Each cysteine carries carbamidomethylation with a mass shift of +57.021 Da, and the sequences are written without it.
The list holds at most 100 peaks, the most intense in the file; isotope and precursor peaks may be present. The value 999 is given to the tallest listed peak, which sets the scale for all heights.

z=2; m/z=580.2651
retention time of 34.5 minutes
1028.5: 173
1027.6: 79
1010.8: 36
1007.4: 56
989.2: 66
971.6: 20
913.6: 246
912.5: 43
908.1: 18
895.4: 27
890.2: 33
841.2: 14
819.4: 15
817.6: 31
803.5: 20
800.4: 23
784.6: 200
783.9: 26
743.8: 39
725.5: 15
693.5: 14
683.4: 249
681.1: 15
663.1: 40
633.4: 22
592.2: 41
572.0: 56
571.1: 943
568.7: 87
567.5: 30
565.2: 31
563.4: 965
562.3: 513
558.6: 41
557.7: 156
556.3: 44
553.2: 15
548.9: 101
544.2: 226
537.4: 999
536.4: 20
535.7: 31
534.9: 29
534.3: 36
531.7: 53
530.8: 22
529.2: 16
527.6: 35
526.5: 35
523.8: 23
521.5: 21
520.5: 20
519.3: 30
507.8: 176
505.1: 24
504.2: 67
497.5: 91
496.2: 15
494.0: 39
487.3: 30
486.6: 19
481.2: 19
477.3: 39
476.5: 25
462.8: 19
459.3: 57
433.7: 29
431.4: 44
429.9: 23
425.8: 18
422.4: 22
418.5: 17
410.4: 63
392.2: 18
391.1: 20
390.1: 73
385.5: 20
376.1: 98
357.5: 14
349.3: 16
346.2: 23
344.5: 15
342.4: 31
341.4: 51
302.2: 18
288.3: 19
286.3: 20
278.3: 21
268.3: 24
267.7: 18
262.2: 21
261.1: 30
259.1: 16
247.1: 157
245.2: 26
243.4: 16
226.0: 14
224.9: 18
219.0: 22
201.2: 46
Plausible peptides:
- MDETDASSAVK[Label:13C(6)], 0.99
Monoisotopic mass: 1158.5170 Da
Error: -1.2 ppm
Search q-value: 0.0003
Peak assignments: 410.4 is y4; 497.5 is y5; 683.4 is y7; 784.6 is y8; 913.6 is y9; 1028.5 is y10; 247.1 is b2; 376.1 is b3; 477.3 is b4; 592.2 is b5; 1007.4 is b10; 459.3 is b4-H2O; 571.1 is p-H2O++

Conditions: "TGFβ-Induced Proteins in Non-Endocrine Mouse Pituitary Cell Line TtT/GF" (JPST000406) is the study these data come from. Source organism: Mus musculus. Experimental condition: strain: TtT/GF; material: cultured cells; silac mix: vehicle (light) and TGFβ (heavy); fraction: fraction 1. Digestion was done with trypsin. The mass spectrometer was LTQ Orbitrap. Fragment m/z values are accurate only to about 0.5.